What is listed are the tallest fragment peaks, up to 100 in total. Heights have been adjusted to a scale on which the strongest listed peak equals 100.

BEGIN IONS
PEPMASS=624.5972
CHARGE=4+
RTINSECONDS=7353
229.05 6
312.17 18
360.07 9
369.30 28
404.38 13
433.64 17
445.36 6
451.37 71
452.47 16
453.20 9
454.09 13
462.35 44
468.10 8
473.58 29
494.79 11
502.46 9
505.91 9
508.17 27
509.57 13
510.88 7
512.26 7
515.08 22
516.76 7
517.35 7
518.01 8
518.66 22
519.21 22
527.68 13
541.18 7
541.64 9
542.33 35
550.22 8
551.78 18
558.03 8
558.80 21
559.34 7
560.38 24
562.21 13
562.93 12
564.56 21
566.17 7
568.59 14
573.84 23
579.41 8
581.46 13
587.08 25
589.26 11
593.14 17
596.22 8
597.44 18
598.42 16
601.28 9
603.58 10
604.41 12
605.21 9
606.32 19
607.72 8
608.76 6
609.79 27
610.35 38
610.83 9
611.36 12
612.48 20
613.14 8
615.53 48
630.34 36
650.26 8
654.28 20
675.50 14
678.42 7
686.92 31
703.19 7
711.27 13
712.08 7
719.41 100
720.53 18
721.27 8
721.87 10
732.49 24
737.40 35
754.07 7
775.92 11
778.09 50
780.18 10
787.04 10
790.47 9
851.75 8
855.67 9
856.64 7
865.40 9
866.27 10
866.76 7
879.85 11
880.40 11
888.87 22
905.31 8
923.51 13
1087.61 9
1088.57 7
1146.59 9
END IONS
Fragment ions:
451.37 → y_1 +K[+304.2071]
508.17 → y_2 +G
737.40 → y_4 +NN[+0.9840]
923.51 → y_5 +W
462.35 → y_5++
675.50 → y_9++
732.49 → y_10++ +N
775.92 → y_11++ +S
888.87 → y_13++ +PE
404.38 → b_1 +[+304.2071]-V
604.41 → b_3 +SI
719.41 → b_4 +D
1146.59 → b_8
573.84 → b_8++
630.34 → b_9++ +I
686.92 → b_10++ +I
787.04 → b_12++ +SI
606.32 → y_3-NH3
778.09 → b_12-H2O++
452.47 → y_1 iso1
720.53 → b_4 iso1
Rank 1: [+304.2071]-VSIDPESNIISIWNN[+0.9840]GK[+304.2071]
How sure: fairly high
Also possible: -
Modifications: a TMTpro tag on the N-terminus, deamidation on N15 and a TMTpro tag on K17
Monoisotopic mass: 2494.3564 Da
Error: +1.3 ppm
Explained intensity: 37%
Cleavages seen: 12 of 16
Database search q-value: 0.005
Protein: DNA topoisomerase 2-beta (Top2b, Q64511)
Species: Mus musculus
Neutral mass: 2494.360 Da
Residues whose order the peaks leave open: S2-I3, P5-E6, S11-I12, N14-N15

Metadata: The sample was obtained from Mus musculus. Conditions of this sample: material: retina; mixed conditions: nine mouse strains at 4, 12 and 18 months, both sexes, plus pooled carrier channel. The proteins were cleaved with trypsin. The mass spectrometer used was Orbitrap Eclipse, with CID as the fragmentation method. Low-resolution MS/MS; allow 0.5 m/z on fragment masses.